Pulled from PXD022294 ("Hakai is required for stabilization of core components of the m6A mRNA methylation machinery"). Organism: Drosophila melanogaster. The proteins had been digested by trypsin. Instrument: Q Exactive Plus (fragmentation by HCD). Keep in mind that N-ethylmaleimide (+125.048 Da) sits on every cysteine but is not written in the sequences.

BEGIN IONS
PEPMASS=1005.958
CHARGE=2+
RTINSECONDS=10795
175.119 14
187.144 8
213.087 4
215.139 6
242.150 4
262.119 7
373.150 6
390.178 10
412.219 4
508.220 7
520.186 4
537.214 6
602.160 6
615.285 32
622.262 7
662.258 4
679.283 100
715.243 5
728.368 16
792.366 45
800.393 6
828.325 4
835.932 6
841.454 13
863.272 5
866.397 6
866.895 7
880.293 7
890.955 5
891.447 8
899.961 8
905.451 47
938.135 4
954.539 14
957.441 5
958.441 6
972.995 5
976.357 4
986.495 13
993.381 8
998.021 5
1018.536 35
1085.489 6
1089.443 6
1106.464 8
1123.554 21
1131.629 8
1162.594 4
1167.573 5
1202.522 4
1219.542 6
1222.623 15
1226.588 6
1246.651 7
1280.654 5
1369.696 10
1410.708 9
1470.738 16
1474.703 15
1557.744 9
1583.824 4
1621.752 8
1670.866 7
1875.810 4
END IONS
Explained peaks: 175.119 y1 | 508.220 y4 | 622.262 y5 | 679.283 y6 | 792.366 y7 | 905.451 y8 | 1018.536 y9 | 1131.629 y10 | 1246.651 y11 | 1474.703 y12 | 1621.752 y13 | 262.119 b2 | 390.178 b3 | 537.214 b4 | 880.293 b6 | 993.381 b7 | 1106.464 b8 | 1219.542 b9 | 615.285 y6-64 | 662.258 y6-17 | 728.368 y7-64 | 841.454 y8-64 | 954.539 y9-64 | 1410.708 y12-64 | 1557.744 y13-64 | 866.397 y14-18^2 | 866.895 y14-17^2 | 373.150 b3-17 | 520.186 b4-17 | 863.272 b6-17 | 976.357 b7-17 | 1089.443 b8-17 | 1202.522 b9-17
Ranked matches:
1. FNQM[Oxidation]CDILLIGNGM[Oxidation]ER	99%
Calculated mass: 2009.9009 Da
Cleavages seen: 12 of 15
Source protein: Nuclear pore complex protein Nup205 (Nup205, Q8IQV9)
Protein positions: 1180-1195
Observed mass: 2009.901 Da
Order not shown by the fragments: F1-N2, G13-E15